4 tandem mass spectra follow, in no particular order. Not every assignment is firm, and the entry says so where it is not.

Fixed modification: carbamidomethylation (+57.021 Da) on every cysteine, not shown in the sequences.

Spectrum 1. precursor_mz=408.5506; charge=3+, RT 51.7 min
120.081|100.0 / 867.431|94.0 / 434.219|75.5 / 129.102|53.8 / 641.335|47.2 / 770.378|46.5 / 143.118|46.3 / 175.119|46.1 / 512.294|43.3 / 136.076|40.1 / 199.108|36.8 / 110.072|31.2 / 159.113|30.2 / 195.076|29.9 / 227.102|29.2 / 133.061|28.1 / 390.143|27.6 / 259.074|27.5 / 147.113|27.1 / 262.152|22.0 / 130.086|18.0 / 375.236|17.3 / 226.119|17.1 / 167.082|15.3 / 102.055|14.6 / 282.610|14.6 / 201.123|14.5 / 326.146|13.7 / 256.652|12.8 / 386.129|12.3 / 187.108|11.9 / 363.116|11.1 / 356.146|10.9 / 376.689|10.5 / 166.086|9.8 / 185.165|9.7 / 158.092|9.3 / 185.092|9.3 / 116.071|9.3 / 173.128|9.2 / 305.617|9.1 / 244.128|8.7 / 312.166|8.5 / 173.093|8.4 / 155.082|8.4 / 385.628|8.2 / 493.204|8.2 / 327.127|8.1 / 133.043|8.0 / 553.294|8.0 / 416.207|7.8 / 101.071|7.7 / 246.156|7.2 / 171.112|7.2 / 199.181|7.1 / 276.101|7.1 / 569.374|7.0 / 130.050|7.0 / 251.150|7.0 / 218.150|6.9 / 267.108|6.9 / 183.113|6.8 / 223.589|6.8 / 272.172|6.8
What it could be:
1) VSGIPEEHLSR: almost certain
Fragment annotation: y1 175.12; y2 262.15; y3 375.24; y4 512.29; y4^2 256.65; y5 641.34; y6 770.38; y7 867.43; y7^2 434.22; b2 187.11; b3 244.13; y1-17 158.09; y5-18^2 312.17; y6-18^2 376.69; b3-18 226.12; b8-18^2 416.21; a2 159.11; internal-GI-28 143.12; internal-GI 171.11; internal-LS-28 173.13; internal-LS-18 183.11; internal-PE-28 199.11; internal-LS 201.12; internal-PE 227.10; internal-HL 251.15; internal-EH 267.11; internal-PEE 356.15; internal-PEEH 493.20; immonium E 102.06; immonium H 110.07

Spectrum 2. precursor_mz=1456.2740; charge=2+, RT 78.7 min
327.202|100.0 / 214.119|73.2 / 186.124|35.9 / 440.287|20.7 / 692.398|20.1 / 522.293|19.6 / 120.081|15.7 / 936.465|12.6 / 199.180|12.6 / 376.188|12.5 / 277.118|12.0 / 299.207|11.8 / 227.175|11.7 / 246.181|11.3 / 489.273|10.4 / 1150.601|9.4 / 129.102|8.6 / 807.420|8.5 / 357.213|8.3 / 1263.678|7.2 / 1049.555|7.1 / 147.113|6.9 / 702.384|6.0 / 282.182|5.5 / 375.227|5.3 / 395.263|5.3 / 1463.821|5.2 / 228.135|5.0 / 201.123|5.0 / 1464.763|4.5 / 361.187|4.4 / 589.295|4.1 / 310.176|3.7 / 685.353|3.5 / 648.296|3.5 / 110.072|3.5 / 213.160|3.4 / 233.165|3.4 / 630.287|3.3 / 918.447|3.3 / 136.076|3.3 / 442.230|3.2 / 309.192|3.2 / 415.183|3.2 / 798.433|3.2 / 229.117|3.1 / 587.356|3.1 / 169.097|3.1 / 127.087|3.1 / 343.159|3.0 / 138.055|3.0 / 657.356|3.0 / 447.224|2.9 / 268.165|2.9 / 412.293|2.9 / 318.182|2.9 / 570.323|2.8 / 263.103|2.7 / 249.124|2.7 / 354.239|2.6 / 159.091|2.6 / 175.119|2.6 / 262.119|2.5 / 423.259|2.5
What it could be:
1) NVLIFDLGGGTFDVSLLTIEEGVFEVK: almost certain
Fragment annotation: y1 147.11; y2 246.18; y3 375.23; y4 522.29; y7 807.42; y8 936.47; y9 1049.56; y10 1150.60; y11 1263.68; b2 214.12; b3 327.20; b4 440.29; b5 587.36; b6 702.38; y1-18 129.10; y3-18 357.21; b3-18 309.19; b3-17 310.18; b4-17 423.26; b5-17 570.32; b6-17 685.35; b7-17 798.43; a2 186.12; a3 299.21; a4 412.29; internal-LI-28 199.18; internal-SL 201.12; internal-VL 213.16; internal-LI 227.18; internal-LGG 228.14; internal-DL 229.12; internal-TF 249.12; internal-FD 263.10; internal-FE 277.12; internal-DLGG 343.16; internal-IFD 376.19; internal-EEGV 415.18; internal-LIFD 489.27; immonium F 120.08

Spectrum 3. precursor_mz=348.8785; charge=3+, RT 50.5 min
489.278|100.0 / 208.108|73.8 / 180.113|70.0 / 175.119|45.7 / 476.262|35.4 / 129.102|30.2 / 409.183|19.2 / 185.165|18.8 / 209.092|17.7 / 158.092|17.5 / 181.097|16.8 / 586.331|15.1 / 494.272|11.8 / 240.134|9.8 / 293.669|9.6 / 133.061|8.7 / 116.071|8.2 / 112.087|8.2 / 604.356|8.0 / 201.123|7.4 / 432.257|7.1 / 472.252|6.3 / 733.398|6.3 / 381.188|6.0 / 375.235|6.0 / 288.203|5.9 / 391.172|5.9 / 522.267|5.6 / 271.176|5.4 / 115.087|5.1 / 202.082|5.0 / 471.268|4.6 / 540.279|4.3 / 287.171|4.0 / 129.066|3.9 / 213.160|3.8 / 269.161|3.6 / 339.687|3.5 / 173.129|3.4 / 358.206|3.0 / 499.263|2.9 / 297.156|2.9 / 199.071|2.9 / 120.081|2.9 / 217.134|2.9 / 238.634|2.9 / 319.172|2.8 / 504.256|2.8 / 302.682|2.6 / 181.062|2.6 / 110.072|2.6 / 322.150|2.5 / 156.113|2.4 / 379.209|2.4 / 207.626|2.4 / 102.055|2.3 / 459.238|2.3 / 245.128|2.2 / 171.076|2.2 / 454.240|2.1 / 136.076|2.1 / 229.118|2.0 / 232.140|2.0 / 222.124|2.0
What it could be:
1) VIVEKPFGR: almost certain
Fragment annotation: y1 175.12; y2 232.14; y3 379.21; y4 476.26; y4^2 238.63; y5 604.36; y5^2 302.68; y6 733.40; b2 213.16; y1-17 158.09; y4-17 459.24; a2 185.17; immonium E 102.06; immonium R-17 112.09; immonium F 120.08

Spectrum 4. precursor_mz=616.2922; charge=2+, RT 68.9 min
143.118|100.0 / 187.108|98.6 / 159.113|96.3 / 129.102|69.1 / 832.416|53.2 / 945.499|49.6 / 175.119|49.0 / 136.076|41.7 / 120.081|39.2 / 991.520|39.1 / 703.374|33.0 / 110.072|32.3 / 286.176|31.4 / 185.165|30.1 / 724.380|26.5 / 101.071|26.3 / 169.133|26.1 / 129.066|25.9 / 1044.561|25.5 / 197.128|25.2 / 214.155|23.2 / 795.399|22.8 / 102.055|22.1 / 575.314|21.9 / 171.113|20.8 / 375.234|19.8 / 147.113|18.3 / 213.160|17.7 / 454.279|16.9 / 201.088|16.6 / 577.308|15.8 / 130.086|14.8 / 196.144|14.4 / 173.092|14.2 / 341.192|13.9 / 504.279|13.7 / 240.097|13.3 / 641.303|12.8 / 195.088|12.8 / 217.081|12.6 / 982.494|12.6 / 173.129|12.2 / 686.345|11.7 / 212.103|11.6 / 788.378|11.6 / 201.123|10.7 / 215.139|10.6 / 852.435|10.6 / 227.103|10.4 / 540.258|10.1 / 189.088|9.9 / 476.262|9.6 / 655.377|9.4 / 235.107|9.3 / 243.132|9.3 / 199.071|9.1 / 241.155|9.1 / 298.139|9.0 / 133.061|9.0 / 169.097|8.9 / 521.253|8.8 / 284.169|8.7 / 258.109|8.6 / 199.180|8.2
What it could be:
1) VSEQFTAM[Oxidation]FR: more likely than not
Fragment annotation: y1 175.12; y4 540.26; y5 641.30; y6 788.38; b2 187.11; y4-64 476.26; y5-64 577.31; y6-64 724.38; y7-64 852.44; b2-18 169.10; b3-18 298.14; a2 159.11; immonium Q 101.07; immonium E 102.06; immonium F 120.08

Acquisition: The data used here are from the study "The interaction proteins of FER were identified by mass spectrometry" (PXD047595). In terms of species, the sample is from Arabidopsis thaliana. Digestion was done with trypsin. Peptides were fragmented with HCD and the spectra were recorded on Q Exactive Plus.